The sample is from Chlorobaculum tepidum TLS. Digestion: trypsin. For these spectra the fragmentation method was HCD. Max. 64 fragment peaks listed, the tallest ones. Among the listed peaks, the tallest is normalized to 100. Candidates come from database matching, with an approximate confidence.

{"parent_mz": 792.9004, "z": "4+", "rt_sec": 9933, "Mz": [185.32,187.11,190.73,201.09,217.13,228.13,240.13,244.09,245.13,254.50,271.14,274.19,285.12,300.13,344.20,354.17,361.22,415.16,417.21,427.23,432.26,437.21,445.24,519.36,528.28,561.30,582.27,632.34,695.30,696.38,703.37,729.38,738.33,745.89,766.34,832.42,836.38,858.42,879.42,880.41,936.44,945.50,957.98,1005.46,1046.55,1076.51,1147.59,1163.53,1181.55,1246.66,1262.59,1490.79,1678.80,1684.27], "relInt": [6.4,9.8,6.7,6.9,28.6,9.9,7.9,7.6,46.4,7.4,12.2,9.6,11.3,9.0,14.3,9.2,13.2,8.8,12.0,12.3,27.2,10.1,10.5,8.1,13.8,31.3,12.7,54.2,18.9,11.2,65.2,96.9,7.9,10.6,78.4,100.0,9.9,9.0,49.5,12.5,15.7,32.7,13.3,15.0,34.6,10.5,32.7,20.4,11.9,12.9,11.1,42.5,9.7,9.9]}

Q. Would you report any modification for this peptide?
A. No.

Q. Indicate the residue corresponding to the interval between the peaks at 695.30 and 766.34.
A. The observed gap, 71.04, agrees with the residue mass of alanine (A), 71.04.

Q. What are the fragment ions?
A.
- y2 +VR, 274.19
- y3 +S, 361.22
- y4 +A, 432.26
- y5 +E, 561.30
- y6 +A, 632.34
- y7 +A, 703.37
- y8 +E, 832.42
- y9 +I, 945.50
- y10 +T, 1046.55
- y11 +T, 1147.59
- y12 +V, 1246.66
- y14 +PF, 1490.79
- y14++, 745.89
- b4, 437.21
- b6 +EE, 695.30
- b7 +A, 766.34
- b8 +I, 879.42
- b9 +G, 936.44
- b12 +SAS, 1181.55
- b17, 1678.80
- y3-NH3, 344.20
- b10-H2O, 1005.46
- b11-H2O, 1076.51
- b12-H2O, 1163.53
- b12-H2O++, 582.27
- b13-H2O, 1262.59
- internal-SV, 187.11
- internal-EA, 201.09
- internal-PF-CO, 217.13
- internal-VQ, 228.13
- internal-PF, 245.13
- internal-NGV, 271.14
- internal-QNG, 300.13
- internal-PFVT, 445.24

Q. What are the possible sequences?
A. {"ALHDEEAIGSASVQNGVPFVTTIEAAEASVR": "99%"}

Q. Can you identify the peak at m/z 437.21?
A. Ion b4 is the peak at m/z 437.21: the first 4 residues (ALHD), charge 1+.

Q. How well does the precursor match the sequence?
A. A theoretical m/z of 792.9006 puts the error at -0.3 ppm.

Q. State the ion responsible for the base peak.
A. Ion y8 is the peak at m/z 832.42: the last 8 residues (EAAEASVR), charge 1+.

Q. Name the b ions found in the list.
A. b4, b6, b7, b8, b9, b12 and b17.